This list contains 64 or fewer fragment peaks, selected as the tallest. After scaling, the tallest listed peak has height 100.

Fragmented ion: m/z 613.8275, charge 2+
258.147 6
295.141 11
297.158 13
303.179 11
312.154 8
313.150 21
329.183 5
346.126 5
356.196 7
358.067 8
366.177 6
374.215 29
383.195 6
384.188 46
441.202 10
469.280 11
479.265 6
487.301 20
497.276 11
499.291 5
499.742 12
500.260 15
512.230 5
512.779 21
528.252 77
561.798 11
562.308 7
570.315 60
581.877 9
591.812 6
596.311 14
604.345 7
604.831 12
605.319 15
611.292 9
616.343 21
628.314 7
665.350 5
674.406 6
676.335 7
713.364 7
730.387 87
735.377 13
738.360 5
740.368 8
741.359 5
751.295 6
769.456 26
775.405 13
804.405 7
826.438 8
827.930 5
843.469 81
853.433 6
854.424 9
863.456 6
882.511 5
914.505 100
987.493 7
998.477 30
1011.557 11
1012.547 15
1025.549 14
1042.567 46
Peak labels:
- 303.179: y(2)
- 374.215: y(3)
- 487.301: y(4)
- 616.343: y(5)
- 730.387: y(6)
- 843.469: y(7)
- 914.505: y(8)
- 1042.567: y(9)
- 570.315: y(10)^2
- 313.150: b(3)
- 384.188: b(4)
- 497.276: b(5)
- 713.364: y(6)-NH3
- 826.438: y(7)-NH3
- 1025.549: y(9)-NH3
- 512.779: y(9)-H2O^2
- 561.798: y(10)-NH3^2
- 295.141: b(3)-H2O
- 366.177: b(4)-H2O
- 479.265: b(5)-H2O
- 356.196: a(4)
- 469.280: a(5)
- 604.831: p-H2O^2
- 605.319: p-NH3^2
- 297.158: int(PQA)
First choice: SPQALNELAQR (99%)
PTMs: none
Chemical formula: C51H87N17O18
Precursor error: -0.9 ppm
Matched intensity: 62%
Backbone bonds with an ion: 9 of 10
Protein: Polyketide synthase (MXAN_4292, Q1D4F6)
Protein positions: 481-491
Order not shown by the fragments: Q10-R11

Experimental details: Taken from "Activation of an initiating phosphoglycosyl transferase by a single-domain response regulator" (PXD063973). Origin (species): Myxococcus xanthus DK 1622. Sample conditions: strain: DK1622 background; material: cells. For digestion, trypsin was used. The instrument in this experiment was Orbitrap Exploris 480; ions were fragmented by HCD.